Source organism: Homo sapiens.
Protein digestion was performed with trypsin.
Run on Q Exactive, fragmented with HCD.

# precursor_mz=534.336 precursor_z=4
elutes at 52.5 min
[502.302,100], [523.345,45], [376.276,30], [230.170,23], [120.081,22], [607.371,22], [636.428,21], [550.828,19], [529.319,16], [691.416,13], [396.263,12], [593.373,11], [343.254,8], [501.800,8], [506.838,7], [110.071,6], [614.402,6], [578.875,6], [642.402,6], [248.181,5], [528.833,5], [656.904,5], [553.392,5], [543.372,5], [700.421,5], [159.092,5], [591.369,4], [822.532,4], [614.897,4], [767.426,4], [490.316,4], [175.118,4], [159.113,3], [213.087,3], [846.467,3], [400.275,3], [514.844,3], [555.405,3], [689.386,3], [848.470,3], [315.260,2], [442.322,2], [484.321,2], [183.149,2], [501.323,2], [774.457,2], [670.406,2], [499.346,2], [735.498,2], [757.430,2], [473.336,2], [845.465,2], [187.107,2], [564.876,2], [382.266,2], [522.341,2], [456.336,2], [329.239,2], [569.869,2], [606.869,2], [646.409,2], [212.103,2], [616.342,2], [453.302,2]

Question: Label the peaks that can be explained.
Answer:
120.081: imm(F)
159.113: int VS-CO
187.107: int VS
213.087: int PD
230.170: whole tag
376.276: y(1)+
396.263: b(3)++
502.302: b(5)++
523.345: y(2)+
550.828: b(6)++
607.371: b(7)++
636.428: y(3)+
656.904: b(8)++
691.416: b(9)-H2O++
700.421: b(9)++
735.498: y(4)+
822.532: y(5)+

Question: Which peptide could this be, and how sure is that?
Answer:
1) (tmt)-FGK(tmt)PDPIVSVIFK(tmt) (prob. 99%)